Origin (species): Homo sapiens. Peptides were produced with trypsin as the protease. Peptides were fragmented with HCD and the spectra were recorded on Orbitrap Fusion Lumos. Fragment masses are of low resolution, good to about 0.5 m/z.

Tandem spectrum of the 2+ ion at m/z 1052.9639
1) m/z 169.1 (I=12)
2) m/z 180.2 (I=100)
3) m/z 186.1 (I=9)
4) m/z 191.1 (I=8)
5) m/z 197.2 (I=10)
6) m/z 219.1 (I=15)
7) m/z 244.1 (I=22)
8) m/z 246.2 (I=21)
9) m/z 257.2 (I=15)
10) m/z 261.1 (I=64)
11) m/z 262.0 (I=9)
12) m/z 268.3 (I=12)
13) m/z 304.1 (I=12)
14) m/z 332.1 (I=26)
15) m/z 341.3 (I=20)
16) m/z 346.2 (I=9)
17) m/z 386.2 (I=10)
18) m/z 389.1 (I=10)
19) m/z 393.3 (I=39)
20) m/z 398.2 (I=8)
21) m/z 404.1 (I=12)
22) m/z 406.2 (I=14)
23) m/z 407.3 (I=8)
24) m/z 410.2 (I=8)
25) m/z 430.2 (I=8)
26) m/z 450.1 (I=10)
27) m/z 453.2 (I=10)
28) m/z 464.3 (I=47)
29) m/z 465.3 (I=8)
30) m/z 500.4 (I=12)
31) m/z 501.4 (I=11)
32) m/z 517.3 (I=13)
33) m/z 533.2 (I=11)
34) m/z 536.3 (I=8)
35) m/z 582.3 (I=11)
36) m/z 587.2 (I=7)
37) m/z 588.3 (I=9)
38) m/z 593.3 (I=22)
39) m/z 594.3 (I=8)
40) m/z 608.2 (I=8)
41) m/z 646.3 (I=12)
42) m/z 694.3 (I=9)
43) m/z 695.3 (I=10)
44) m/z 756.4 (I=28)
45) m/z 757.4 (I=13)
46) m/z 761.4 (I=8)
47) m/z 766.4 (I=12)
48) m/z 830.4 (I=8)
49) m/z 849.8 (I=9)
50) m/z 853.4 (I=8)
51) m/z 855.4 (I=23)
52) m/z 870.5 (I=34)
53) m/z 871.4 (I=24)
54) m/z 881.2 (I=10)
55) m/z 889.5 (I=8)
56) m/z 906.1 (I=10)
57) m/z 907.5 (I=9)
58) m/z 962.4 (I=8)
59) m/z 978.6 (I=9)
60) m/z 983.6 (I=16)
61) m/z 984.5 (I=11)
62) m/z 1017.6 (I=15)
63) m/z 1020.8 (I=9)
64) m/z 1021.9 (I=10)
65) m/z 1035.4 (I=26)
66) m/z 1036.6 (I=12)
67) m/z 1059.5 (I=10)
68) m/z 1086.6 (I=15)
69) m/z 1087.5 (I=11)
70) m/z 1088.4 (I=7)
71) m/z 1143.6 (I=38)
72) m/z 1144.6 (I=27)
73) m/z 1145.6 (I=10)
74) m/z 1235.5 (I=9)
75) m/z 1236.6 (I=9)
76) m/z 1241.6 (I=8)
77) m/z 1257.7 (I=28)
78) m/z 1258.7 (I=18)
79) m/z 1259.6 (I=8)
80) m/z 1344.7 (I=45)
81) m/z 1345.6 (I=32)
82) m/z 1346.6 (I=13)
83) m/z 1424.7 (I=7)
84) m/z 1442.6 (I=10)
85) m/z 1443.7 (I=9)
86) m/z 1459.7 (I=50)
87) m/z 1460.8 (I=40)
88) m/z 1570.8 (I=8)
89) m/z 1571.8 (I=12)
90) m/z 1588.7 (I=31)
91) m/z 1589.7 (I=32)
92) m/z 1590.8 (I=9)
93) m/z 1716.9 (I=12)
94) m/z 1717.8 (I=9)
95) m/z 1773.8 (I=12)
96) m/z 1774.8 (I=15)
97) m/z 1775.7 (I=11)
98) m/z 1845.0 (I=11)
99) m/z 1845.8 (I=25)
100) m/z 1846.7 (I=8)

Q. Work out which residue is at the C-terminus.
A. K, lysine.

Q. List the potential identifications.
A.
* LM[Oxidation]AGQEDSNGCINYEAFVK - 0.99

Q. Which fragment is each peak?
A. 261.1 b2 | 1459.7 y13 | 464.3 y4 | 1344.7 y12 | 1460.8 y13 isotope | 393.3 y3 | 1143.6 y10 | 870.5 y7 | 1345.6 y12 isotope | 1589.7 y14 isotope | 1588.7 y14 | 1257.7 y11 | 756.4 y6 | 1144.6 y10 isotope | 332.1 b3 | 871.4 y7 isotope | 593.3 y5 | 246.2 y2 | 1258.7 y11 isotope | 983.6 y8 | 1086.6 y9 | 1774.8 y16 isotope | 757.4 y6 isotope | 517.3 b5 | 1773.8 y16 | 646.3 b6 | 1716.9 y15 | 984.5 y8 isotope | 1087.5 y9 isotope | 389.1 b4 | 1442.6 y13-NH3 | 1235.5 b12 | 1443.7 y13-NH3 isotope | 1236.6 b12 isotope | 1717.8 y15 isotope | 962.4 b9 | 465.3 y4 isotope | 853.4 y7-NH3 | 830.4 b8-H2O | 1570.8 y14-H2O | 761.4 b7 | 594.3 y5 isotope

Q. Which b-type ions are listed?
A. b2, b3, b4, b5, b6, b7, b9 and b12.

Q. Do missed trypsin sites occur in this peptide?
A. It has none.